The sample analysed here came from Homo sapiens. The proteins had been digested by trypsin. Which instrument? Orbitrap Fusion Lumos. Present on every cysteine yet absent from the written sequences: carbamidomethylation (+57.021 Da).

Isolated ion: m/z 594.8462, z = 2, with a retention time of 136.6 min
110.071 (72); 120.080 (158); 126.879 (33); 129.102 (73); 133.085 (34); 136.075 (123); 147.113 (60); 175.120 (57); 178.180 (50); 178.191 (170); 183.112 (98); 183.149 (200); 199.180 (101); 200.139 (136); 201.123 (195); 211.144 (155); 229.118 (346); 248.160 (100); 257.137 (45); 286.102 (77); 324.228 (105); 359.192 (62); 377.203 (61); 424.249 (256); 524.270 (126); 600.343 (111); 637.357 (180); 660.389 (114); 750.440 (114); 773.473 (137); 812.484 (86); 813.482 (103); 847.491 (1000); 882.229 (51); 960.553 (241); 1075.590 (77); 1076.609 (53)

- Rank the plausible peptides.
  LDIPLLFETK
Assignment confidence: secure, 99%

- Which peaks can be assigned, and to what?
  847.49 y7; 229.12 b2; 424.25 y7++; 183.15 internal-IP-CO; 201.12 a2; 637.36 y5; 120.08 F immonium; 211.14 internal-IP; 524.27 y4; 750.44 y6; 324.23 internal-IPL; 248.16 y2; 812.48 b7; 129.10 y1-H2O; 359.19 y3-H2O; 377.20 y3; 147.11 y1

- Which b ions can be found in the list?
  b2 and b7.

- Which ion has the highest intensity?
  The peak at m/z 847.491 is assigned to y7, which represents the last 7 residues (PLLFETK), charge 1+.

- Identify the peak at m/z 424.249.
  The ion observed at m/z 424.249 is y7++. It represents the last 7 residues (PLLFETK), charge 2+.

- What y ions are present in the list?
  y1, y2, y3, y4, y5, y6 and y7.